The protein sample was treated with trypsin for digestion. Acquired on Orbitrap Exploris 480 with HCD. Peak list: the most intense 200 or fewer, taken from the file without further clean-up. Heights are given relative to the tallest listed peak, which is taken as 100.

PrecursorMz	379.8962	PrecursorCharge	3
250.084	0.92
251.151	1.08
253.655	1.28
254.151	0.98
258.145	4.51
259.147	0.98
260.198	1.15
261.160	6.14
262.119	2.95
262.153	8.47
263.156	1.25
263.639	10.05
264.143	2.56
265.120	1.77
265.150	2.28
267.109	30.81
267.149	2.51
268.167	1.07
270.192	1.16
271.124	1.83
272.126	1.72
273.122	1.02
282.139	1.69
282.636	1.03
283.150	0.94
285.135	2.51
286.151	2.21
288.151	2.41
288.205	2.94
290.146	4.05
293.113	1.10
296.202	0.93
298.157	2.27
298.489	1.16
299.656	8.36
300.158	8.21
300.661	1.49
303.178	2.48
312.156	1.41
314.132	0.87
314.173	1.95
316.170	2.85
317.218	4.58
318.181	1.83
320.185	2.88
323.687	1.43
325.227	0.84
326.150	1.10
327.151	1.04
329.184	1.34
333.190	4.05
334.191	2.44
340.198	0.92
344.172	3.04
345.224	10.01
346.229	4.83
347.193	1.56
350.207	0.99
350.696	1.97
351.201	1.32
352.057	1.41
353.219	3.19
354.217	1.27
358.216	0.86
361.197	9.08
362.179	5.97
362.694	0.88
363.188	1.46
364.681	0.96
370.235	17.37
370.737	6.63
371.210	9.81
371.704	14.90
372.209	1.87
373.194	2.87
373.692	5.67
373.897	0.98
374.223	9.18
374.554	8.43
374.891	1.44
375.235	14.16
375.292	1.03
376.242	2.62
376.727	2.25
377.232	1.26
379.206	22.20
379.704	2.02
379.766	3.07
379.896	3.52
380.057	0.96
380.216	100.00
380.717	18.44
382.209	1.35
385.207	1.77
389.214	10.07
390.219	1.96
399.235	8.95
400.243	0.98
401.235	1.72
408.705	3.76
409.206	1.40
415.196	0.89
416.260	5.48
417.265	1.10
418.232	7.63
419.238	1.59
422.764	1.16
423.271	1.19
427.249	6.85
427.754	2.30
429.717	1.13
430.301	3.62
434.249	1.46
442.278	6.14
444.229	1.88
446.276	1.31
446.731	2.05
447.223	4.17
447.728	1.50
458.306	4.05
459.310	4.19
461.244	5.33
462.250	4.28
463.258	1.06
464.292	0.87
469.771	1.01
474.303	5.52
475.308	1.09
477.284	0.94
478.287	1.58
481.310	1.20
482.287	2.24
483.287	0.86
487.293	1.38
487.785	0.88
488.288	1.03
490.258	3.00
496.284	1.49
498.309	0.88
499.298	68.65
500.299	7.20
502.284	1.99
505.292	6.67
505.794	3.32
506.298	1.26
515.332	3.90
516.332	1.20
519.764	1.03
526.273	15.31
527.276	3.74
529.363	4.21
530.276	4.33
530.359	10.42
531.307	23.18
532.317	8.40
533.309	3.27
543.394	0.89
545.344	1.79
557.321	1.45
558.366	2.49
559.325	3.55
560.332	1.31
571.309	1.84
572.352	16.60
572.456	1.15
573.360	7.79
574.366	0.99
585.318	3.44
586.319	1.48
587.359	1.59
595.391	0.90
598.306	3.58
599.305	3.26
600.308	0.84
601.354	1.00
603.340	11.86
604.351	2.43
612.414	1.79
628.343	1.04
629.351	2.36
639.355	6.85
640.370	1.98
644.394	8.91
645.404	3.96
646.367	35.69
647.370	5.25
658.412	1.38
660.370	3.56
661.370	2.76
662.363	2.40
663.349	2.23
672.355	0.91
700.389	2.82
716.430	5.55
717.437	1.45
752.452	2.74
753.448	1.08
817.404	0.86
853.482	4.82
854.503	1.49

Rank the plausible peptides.
KGVTLLHVDR 99%

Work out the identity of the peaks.
y4 526.273; b7^2+ 375.235; y3 389.214; y4^2+ 263.639; y3-H2O 371.210; precursor-NH3^3+ 374.223; precursor-NH3^3+ isotope 374.554; y7^2+ 427.249; y5 639.355; y9^2+ 505.292; b8-NH3^2+ 416.260; y7 853.482; y2 290.146; y4 isotope 527.276; precursor^3+ 379.896; y9^2+ isotope 505.794; y5^2+ 320.185; y6 752.452; y4^2+ isotope 264.143; y7^2+ isotope 427.754; y6^2+ 376.727; b9^2+ 482.287; y3 isotope 390.219; b6 612.414; y9-H2O^2+ 496.284; precursor-NH3^3+ 2nd isotope 374.891; y6^2+ isotope 377.232; y9^2+ 2nd isotope 506.298; b5-H2O 481.310; b3-NH3 268.167; y2-NH3 273.122; precursor-H2O^3+ 373.897; b6-NH3 595.391
Probable co-eluting peptide: IFGPVAR [z=2] - b2 261.160; b3 318.181; y3 345.224; y4 442.278; y5 499.298; y6 646.367